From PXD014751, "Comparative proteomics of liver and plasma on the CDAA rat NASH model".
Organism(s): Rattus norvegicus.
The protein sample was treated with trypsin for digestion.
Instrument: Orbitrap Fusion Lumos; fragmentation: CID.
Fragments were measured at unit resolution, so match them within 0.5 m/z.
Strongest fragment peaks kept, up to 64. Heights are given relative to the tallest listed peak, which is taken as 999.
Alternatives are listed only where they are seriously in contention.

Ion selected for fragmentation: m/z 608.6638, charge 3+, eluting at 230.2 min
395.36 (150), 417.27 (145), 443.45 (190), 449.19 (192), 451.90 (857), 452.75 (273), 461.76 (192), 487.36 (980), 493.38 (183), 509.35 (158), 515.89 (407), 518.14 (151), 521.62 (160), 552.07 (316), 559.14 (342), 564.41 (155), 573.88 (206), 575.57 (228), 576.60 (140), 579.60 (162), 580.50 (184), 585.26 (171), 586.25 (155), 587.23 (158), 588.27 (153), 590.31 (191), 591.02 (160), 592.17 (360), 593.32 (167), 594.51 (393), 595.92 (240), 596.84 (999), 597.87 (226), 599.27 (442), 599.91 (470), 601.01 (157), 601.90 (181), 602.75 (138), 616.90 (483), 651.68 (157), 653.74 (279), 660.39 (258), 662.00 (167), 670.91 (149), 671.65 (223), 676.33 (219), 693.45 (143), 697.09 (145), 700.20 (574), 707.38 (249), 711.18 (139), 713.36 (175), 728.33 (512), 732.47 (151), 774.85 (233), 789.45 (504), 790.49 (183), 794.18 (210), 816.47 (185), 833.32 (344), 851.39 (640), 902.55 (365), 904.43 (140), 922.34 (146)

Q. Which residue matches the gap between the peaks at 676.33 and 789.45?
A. Observed 113.12, residue mass 113.08, matched to leucine or isoleucine (L/I).

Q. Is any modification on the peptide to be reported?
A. Yes, list a TMT 6/10/11-plex tag on the N-terminus.

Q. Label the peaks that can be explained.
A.
y9 2+	461.76
b7 2+	515.89
y10 2+	518.14
b8 2+	559.14
y5	592.17
y5 iso1	593.32
b9 2+	616.90
b10 2+	660.39
b3	676.33
y6	707.38
b12 2+	774.85
b4	789.45
b4 iso1	790.49
y8	851.39
b5	902.55
y9	922.34

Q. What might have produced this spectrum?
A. (+229.16)-IFWLLAGSDSQTTR (0.99)

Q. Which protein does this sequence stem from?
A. Threonine synthase-like 2 (Thnsl2, Q5M7T9), residues 325 to 338.

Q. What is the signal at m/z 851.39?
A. The ion y8 accounts for m/z 851.39: the last 8 residues (GSDSQTTR), charge 1+.